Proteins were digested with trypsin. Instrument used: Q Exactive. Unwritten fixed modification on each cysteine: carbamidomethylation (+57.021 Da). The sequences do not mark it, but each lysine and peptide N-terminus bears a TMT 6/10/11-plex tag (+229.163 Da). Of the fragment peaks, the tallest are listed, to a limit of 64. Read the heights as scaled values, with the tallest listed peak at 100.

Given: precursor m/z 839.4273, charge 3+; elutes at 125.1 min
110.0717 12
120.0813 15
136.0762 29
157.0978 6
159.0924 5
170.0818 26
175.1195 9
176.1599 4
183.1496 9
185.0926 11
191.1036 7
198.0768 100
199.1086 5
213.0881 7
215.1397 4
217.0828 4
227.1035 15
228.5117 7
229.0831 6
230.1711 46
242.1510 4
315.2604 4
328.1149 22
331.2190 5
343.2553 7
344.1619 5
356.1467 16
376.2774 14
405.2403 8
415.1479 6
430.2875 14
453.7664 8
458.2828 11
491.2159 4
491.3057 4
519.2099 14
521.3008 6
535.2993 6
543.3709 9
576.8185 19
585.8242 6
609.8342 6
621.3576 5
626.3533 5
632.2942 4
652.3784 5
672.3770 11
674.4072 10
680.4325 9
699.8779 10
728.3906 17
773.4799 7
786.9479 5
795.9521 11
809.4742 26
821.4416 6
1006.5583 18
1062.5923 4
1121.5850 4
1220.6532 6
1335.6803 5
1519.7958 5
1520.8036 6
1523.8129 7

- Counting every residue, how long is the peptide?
  Peptide length = 21 residues.

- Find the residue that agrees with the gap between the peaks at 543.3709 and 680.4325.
  The two peaks differ by 137.0616; this matches histidine (H), residue mass 137.0589.

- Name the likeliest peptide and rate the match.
  LSLHEPYTVEGVSPDDLMLTA, probability 99%

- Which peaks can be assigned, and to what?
  - 191.10: y(2)
- 343.26: b(1)
- 430.29: b(2)
- 543.37: b(3)
- 680.43: b(4)
- 809.47: b(5)
- 405.24: b(5)^2
- 453.77: b(6)^2
- 535.30: b(7)^2
- 585.82: b(8)^2
- 699.88: b(10)^2
- 728.39: b(11)^2
- 821.44: b(13)^2
- 576.82: b(8)-H2O^2
- 626.35: b(9)-H2O^2
- 315.26: a(1)
- 328.11: int(PDD)
- 415.15: int(SPDD)
- 491.22: int(EPYT)
- 110.07: immonium H
- 136.08: immonium Y
- 230.17: cleaved tag

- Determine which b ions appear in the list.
  b1, b2, b3, b4, b5, b6, b7, b8, b10, b11 and b13.

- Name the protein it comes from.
  Plasma membrane ATPase 1 (PMA1, P05030), residues 388 to 408 (not unique: other genes encoding it, 1).